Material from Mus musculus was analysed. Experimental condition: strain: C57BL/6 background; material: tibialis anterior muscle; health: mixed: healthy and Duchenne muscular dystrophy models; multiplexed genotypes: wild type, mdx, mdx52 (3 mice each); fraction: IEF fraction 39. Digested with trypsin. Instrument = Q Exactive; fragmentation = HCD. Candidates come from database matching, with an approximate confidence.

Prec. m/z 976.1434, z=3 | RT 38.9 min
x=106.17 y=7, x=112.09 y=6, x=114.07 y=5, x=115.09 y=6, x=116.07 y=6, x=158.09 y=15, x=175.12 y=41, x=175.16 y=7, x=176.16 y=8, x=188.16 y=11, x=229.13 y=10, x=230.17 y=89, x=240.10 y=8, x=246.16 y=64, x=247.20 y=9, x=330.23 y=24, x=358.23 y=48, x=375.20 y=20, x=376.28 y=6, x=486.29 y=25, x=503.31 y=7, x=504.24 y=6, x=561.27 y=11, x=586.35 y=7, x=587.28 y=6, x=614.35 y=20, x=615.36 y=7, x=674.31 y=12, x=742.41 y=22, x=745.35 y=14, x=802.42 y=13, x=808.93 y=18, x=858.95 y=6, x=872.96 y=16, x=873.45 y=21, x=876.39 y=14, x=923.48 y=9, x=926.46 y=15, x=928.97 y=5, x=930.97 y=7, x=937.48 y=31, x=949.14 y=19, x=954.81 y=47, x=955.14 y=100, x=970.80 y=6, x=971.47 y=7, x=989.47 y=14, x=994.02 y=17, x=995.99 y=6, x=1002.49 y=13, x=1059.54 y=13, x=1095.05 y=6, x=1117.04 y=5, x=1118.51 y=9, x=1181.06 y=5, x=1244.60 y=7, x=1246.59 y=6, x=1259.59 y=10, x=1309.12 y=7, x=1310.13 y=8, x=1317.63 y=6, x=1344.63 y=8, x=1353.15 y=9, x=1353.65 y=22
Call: [TMT6plex]-QQQQMEQEK[TMT6plex]QELMASM[Oxidation]EEAR, 80%; alternatively [TMT6plex]-QQQQMEQEK[TMT6plex]QELM[Oxidation]ASMEEAR, 20%
Organism: Mus musculus | Neutral mass: 2925.408 Da
Marked peaks (top candidate):
112.09,immonium R-NH3
158.09,y1-NH3
175.12,y1
229.13,y2-NH3
230.17,tag ion
246.16,y2
330.23,a1
358.23,b1
375.20,y3
486.29,b2
504.24,y4
586.35,a3
587.28,y5-CH4SO
614.35,b3
674.31,y6-CH4SO
742.41,b4
745.35,y7-CH4SO
808.93,b9 2+
872.96,b10 2+
873.45,b5
876.39,y8-CH4SO
928.97,b11-NH3 2+
937.48,b11 2+
954.81,parent-CH4SO 3+
955.14,parent-CH4SO 3+ iso1
989.47,y9-CH4SO
994.02,b12 2+
1002.49,b6
1059.54,b13 2+
1095.05,b14 2+
1118.51,y10-CH4SO
1259.59,b8